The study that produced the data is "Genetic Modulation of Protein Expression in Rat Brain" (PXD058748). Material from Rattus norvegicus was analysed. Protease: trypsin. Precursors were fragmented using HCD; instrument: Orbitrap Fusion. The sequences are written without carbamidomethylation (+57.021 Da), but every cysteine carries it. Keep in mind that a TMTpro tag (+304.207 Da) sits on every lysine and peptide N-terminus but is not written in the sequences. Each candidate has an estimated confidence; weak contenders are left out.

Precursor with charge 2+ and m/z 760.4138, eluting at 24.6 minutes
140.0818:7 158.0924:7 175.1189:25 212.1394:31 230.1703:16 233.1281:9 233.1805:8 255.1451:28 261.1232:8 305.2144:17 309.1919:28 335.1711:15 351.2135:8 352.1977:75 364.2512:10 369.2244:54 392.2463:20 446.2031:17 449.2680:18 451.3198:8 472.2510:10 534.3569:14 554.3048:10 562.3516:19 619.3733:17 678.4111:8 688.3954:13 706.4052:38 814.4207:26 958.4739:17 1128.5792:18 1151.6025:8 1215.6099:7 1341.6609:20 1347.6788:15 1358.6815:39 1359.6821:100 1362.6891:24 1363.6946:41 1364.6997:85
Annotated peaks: {"175.1189": "y1 +R", "369.2244": "y3 +PP", "554.3048": "y5 +GQ", "814.4207": "y7 +PY", "958.4739": "y9 +GS", "1128.5792": "y11 +GL", "392.2463": "b1 +S", "449.2680": "b2 +G", "562.3516": "b3 +L", "619.3733": "b4 +G", "706.4052": "b5 +S", "1151.6025": "b9", "158.0924": "y1-NH3", "255.1451": "y2-NH3", "351.2135": "y3-H2O", "352.1977": "y3-NH3", "688.3954": "b5-H2O", "364.2512": "a1", "534.3569": "a3", "678.4111": "a5", "233.1281": "internal PY-CO", "261.1232": "internal PY", "446.2031": "internal PYGQ", "305.2144": "intact tag"}
Leading candidate: SGLGSPYGQPPR, probability 0.99
Error: +1.0 ppm | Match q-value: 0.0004 | Protein match: PDZ and LIM domain protein 4 (Pdlim4, P36202) | Location: 130-141 | Taxon: Rattus norvegicus